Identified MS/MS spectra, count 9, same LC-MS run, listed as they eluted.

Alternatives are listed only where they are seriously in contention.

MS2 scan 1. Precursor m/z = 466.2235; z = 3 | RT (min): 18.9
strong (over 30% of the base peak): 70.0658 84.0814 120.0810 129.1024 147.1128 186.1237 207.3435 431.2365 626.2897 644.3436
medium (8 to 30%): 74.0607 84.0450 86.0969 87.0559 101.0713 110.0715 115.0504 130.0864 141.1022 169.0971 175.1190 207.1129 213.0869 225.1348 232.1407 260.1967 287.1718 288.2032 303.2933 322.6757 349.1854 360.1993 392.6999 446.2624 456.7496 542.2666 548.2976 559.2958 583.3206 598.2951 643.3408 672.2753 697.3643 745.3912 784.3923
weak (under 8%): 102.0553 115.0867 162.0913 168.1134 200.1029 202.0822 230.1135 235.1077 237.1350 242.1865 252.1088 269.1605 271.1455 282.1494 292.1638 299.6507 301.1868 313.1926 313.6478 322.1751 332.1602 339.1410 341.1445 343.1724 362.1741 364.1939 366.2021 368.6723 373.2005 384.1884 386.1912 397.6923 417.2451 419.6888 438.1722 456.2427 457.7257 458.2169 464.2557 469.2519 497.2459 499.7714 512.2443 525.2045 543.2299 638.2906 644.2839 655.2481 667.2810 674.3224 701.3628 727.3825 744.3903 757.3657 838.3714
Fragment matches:
* 175.1190 = y1 +R
* 232.1407 = y2 +G
* 360.1993 = y3 +Q
* 431.2365 = y4 +A
* 559.2958 = y5 +Q
* 674.3224 = y6 +D
* 386.1912 = y7++ +P
* 115.0504 = b2 +GG
* 497.2459 = b5 +PRE
* 626.2897 = b6 +E
* 313.6478 = b6++
* 362.1741 = b7++ +P
* 838.3714 = b8 +D
* 419.6888 = b8++
* 343.1724 = y3-NH3
* 542.2666 = y5-NH3
* 87.0559 = a2
* 469.2519 = a5
* 598.2951 = a6
* 341.1445 = int. PDQ
* 512.2443 = int. PREE
* 70.0658 = Imm-P
* 84.0450 = Imm-E-H2O
* 101.0713 = Imm-Q
* 102.0553 = Imm-E
Match: GGPREEPDQAQGR - almost certain
Theoretical neutral mass: 1395.6491 Da

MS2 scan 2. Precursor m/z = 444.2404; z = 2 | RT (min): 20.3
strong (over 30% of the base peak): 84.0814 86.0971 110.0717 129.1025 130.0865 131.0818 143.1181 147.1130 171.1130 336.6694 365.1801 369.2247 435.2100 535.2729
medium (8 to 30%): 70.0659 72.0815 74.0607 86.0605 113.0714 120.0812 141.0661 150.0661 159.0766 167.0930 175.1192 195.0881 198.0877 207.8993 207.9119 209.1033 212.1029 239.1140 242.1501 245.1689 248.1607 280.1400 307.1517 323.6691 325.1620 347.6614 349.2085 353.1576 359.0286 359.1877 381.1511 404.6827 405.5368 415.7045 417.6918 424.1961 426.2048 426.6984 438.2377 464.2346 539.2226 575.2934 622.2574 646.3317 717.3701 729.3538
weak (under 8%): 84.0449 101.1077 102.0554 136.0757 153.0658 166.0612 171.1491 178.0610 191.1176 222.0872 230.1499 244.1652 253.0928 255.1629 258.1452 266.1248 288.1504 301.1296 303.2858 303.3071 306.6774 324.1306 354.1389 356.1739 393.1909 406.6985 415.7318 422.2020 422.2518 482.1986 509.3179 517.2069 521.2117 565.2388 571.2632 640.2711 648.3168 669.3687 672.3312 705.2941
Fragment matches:
* 147.1130 = y1 +K
* 438.2377 = y3 +YQ
* 575.2934 = y4 +H
* 288.1504 = y4++
* 646.3317 = y5 +A
* 323.6691 = y5++
* 717.3701 = y6 +A
* 359.1877 = y6++
* 415.7318 = y7++ +L
* 171.1130 = b2 +GL
* 242.1501 = b3 +A
* 129.1025 = y1-H2O
* 130.0865 = y1-NH3
* 258.1452 = y2-NH3
* 143.1181 = a2
* 280.1400 = int. AAH
* 84.0449 = Imm-Q-NH3
* 84.0814 = Imm-K-NH3
* 86.0971 = Imm-L/I
* 101.1077 = Imm-K
* 110.0717 = Imm-H
* 136.0757 = Imm-Y
Match: GLAAHYQK - almost certain
Theoretical neutral mass: 886.4661 Da

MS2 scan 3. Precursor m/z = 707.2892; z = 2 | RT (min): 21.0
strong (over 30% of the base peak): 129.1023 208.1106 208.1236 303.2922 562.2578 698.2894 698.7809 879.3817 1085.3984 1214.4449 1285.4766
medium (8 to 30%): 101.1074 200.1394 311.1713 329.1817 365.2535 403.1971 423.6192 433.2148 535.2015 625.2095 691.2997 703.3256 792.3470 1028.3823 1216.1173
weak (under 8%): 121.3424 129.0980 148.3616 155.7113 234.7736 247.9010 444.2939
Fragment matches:
* 433.2148 = y5
* 562.2578 = y6 +E
* 691.2997 = y7 +E
* 792.3470 = y8 +T
* 879.3817 = y9 +S
* 1028.3823 = y10 +C[Methylthio]
* 1085.3984 = y11 +G
* 1214.4449 = y12 +E
* 1285.4766 = y13 +A
* 200.1394 = b2 +KA
* 329.1817 = b3 +E
* 535.2015 = b5 +GC[Methylthio]
* 311.1713 = b3-H2O
* 101.1074 = a1
* 698.2894 = parent-H2O++
* 698.7809 = parent-NH3++
Match: KAEGC[Methylthio]STEEGSGGR - almost certain
Theoretical neutral mass: 1412.5660 Da

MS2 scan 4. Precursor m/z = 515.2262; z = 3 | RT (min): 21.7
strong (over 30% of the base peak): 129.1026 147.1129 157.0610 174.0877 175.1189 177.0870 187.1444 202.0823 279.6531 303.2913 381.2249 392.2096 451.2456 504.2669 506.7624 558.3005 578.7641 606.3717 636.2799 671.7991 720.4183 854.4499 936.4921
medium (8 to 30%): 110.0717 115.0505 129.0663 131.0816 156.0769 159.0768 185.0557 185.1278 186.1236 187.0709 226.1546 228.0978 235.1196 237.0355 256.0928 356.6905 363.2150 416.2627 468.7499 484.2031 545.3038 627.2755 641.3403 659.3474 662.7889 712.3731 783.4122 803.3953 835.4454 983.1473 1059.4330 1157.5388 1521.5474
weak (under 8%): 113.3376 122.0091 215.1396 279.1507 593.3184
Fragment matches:
* 147.1129 = y1 +K
* 381.2249 = y3 +PH
* 606.3717 = y5 +PK
* 720.4183 = y6 +N
* 835.4454 = y7 +D
* 936.4921 = y8 +T
* 468.7499 = y8++
* 504.2669 = y9++ +A
* 578.7641 = y10++ +C[Methylthio]
* 636.2799 = y11++ +D
* 671.7991 = y12++ +A
* 202.0823 = b2 +NS
* 129.1026 = y1-H2O
* 363.2150 = y3-H2O
* 627.2755 = y11-H2O++
* 662.7889 = y12-H2O++
* 185.0557 = b2-NH3
* 256.0928 = b3-NH3
* 174.0877 = a2
* 110.0717 = Imm-H
Match: NSADC[Methylthio]ATDNPKPHK - almost certain
Theoretical neutral mass: 1542.6555 Da

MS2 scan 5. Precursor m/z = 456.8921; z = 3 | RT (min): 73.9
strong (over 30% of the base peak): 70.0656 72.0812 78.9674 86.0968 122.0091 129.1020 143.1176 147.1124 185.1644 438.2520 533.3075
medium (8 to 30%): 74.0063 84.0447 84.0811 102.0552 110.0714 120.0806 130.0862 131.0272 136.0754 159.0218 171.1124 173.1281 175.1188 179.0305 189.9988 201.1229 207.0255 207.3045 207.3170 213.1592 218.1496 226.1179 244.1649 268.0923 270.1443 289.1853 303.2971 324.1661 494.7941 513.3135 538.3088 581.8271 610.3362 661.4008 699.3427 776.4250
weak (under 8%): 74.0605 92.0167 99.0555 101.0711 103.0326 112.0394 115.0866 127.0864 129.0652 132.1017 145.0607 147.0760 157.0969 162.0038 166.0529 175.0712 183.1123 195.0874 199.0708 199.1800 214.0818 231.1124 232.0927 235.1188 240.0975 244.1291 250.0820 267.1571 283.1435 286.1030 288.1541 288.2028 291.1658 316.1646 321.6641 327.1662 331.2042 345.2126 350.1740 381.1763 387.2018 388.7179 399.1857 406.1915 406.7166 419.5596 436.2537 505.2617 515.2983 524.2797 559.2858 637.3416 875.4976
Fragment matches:
* 147.1124 = y1 +K
* 74.0605 = y1++
* 218.1496 = y2 +A
* 289.1853 = y3 +A
* 436.2537 = y4 +F
* 533.3075 = y5 +P
* 267.1571 = y5++
* 661.4008 = y6 +K
* 331.2042 = y6++
* 776.4250 = y7 +D
* 388.7179 = y7++
* 875.4976 = y8 +V
* 438.2520 = y8++
* 494.7941 = y9++ +L
* 538.3088 = y10++ +S
* 581.8271 = y11++ +S
* 610.3362 = y12++ +G
* 207.0255 = b2 +C[Methylthio]G
* 129.1020 = y1-H2O
* 130.0862 = y1-NH3
* 201.1229 = y2-NH3
* 122.0091 = a1
* 179.0305 = a2
* 145.0607 = int. GS
* 147.0760 = int. SS-CO
* 175.0712 = int. SS
* 185.1644 = int. LV-CO
* 213.1592 = int. LV
* 214.0818 = int. GSS-H2O
* 232.0927 = int. GSS
* 244.1291 = int. DK
* 270.1443 = int. SSL-H2O
* 288.1541 = int. SSL
* 316.1646 = int. PFA
* 387.2018 = int. PFAA
* 70.0656 = Imm-P
* 72.0812 = Imm-V
* 84.0811 = Imm-K-NH3
* 86.0968 = Imm-L/I
* 120.0806 = Imm-F
Match: C[Methylthio]GSSLVDKPFAAK - almost certain
Theoretical neutral mass: 1367.6577 Da

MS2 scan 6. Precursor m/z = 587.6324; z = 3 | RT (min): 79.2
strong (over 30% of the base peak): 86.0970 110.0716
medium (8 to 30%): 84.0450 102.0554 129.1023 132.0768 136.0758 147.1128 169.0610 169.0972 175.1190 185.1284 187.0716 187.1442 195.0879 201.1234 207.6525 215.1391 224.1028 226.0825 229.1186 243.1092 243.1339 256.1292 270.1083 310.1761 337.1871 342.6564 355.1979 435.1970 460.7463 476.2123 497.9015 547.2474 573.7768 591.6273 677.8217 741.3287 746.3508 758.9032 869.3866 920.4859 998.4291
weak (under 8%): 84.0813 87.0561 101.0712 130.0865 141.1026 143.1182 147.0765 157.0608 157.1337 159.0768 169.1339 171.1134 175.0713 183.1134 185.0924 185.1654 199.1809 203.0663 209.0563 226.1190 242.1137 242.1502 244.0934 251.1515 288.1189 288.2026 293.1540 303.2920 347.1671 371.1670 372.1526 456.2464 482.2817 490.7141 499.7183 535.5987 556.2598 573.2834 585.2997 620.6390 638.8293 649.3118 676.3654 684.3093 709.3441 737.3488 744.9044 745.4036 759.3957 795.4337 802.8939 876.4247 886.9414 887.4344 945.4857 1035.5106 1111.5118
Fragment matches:
* 175.1190 = y1 +R
* 482.2817 = y4 +HVA
* 310.1761 = y5++ +H
* 676.3654 = y6 +G
* 920.4859 = y8 +PF
* 460.7463 = y8++
* 1035.5106 = y9 +D
* 638.8293 = y11++ +IQ
* 243.1092 = b2 +NQ
* 372.1526 = b3 +E
* 573.2834 = y10-H2O++
* 573.7768 = y10-NH3++
* 226.0825 = b2-NH3
* 709.3441 = b6-NH3
* 87.0561 = a1
* 84.0450 = Imm-E-H2O
* 86.0970 = Imm-L/I
* 101.0712 = Imm-Q
* 102.0554 = Imm-E
* 110.0716 = Imm-H
Match: NQELIQDPFGHHVAR - almost certain
Theoretical neutral mass: 1759.8754 Da

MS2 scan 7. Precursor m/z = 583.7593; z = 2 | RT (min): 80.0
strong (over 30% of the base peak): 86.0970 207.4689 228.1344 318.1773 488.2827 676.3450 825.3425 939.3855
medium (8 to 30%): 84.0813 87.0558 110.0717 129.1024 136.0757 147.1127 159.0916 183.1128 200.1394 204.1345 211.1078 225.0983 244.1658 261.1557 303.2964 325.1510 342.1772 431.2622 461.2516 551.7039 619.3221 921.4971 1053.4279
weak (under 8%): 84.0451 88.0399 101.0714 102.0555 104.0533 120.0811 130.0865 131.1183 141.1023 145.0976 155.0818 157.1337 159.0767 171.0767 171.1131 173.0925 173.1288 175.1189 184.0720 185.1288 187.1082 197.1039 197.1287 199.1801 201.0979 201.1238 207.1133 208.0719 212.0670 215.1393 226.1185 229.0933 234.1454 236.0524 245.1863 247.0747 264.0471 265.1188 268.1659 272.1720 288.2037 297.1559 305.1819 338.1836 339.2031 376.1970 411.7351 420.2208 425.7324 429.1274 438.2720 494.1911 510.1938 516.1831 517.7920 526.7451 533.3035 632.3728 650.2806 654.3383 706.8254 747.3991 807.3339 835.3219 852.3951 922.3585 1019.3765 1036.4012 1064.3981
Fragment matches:
* 147.1127 = y1 +K
* 204.1345 = y2 +G
* 261.1557 = y3 +G
* 318.1773 = y4 +G
* 431.2622 = y5 +I
* 488.2827 = y6 +G
* 619.3221 = y7 +M
* 676.3450 = y8 +G
* 825.3425 = y9 +C[Methylthio]
* 939.3855 = y10 +N
* 1053.4279 = y11 +N
* 228.1344 = b2 +LN
* 342.1772 = b3 +N
* 129.1024 = y1-H2O
* 130.0865 = y1-NH3
* 187.1082 = y2-NH3
* 922.3585 = y10-NH3
* 1036.4012 = y11-NH3
* 211.1078 = b2-NH3
* 325.1510 = b3-NH3
* 200.1394 = a2
* 171.1131 = int. GI
* 201.0979 = int. NN-CO
* 229.0933 = int. NN
* 236.0524 = int. NC[Methylthio]-CO
* 264.0471 = int. NC[Methylthio]
* 84.0813 = Imm-K-NH3
* 86.0970 = Imm-L/I
* 87.0558 = Imm-N
* 104.0533 = Imm-M
Match: LNNC[Methylthio]GMGIGGGK - almost certain
Theoretical neutral mass: 1165.5042 Da

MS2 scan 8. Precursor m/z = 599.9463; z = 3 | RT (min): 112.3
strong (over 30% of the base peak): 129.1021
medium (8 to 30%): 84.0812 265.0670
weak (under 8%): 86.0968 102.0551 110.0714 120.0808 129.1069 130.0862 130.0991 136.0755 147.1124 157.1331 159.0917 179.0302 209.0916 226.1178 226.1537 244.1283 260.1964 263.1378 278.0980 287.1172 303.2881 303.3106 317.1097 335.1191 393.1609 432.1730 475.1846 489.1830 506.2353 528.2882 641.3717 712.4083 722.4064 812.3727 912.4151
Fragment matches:
* 147.1124 = y1 +K
* 260.1964 = y2 +I
* 722.4064 = y6
* 244.1283 = b2 +DK
* 489.1830 = b8++
* 129.1021 = y1-H2O
* 130.0862 = y1-NH3
* 226.1178 = b2-H2O
* 84.0812 = Imm-K-NH3
* 86.0968 = Imm-L/I
* 102.0551 = Imm-E
* 110.0714 = Imm-H
* 120.0808 = Imm-F
* 136.0755 = Imm-Y
Match: DKFNEC[Methylthio]GHVLYADIK - highly likely
Theoretical neutral mass: 1796.8226 Da

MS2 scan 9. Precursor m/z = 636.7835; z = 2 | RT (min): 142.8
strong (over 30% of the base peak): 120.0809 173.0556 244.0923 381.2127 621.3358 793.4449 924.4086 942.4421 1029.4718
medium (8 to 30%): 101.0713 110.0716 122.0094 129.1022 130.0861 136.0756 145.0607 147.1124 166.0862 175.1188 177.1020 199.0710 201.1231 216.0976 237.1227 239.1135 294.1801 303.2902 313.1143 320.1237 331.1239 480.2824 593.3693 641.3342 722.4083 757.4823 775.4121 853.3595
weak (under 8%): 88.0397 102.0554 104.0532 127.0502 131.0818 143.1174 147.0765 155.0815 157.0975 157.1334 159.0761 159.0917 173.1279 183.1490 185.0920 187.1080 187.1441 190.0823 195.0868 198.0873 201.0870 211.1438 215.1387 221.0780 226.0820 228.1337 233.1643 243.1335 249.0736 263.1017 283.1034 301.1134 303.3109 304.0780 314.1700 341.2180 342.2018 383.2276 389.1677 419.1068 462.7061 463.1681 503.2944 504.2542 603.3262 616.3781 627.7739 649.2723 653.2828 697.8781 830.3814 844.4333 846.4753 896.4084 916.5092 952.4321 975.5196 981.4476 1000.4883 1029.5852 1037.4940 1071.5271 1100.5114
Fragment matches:
* 147.1124 = y1 +K
* 294.1801 = y2 +F
* 381.2127 = y3 +S
* 480.2824 = y4 +V
* 593.3693 = y5 +L
* 722.4083 = y6 +E
* 793.4449 = y7 +A
* 942.4421 = y8 +C[Methylthio]
* 1029.4718 = y9 +S
* 1100.5114 = y10 +A
* 173.0556 = b2 +DG
* 244.0923 = b3 +A
* 331.1239 = b4 +S
* 129.1022 = y1-H2O
* 130.0861 = y1-NH3
* 226.0820 = b3-H2O
* 313.1143 = b4-H2O
* 88.0397 = a1
* 145.0607 = a2
* 216.0976 = a3
* 627.7739 = parent-H2O++
* 131.0818 = int. AS-CO
* 159.0761 = int. AS
* 187.1080 = int. VS
* 201.0870 = int. AE
* 215.1387 = int. EL-CO
* 243.1335 = int. EL
* 314.1700 = int. AEL
* 342.2018 = int. ELV
* 463.1681 = int. C[Methylthio]AEL
* 102.0554 = Imm-E
* 120.0809 = Imm-F
Match: DGASC[Methylthio]AELVSFK - almost certain
Theoretical neutral mass: 1271.5526 Da

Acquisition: The sample comes from Mus musculus. The study asks how Fgf/Erk signalling inhibition in mouse trophoblast stem cells turns the repressor Erf into a partner of the NCoR1/2 co-repressor complex to drive differentiation. Flag-tagged Erf or Tbl1x was pulled down from nuclear extracts of PD0325901-treated cells and interactors were identified by mass spectrometry. These two runs are Tbl1x-3xFlag pull-downs after PD treatment. Sample conditions: strain: TSGFP trophoblast stem cell line; material: trophoblast stem cells; genotype: Tbl1x-3xFlag overexpression; treatment: PD0325901; dose: 3 µM; extract: anti-FLAG co-immunoprecipitation of nuclear extract, on-bead digest; method: Q Exactive HF. The proteins were cleaved with trypsin. Fragmentation technique: HCD.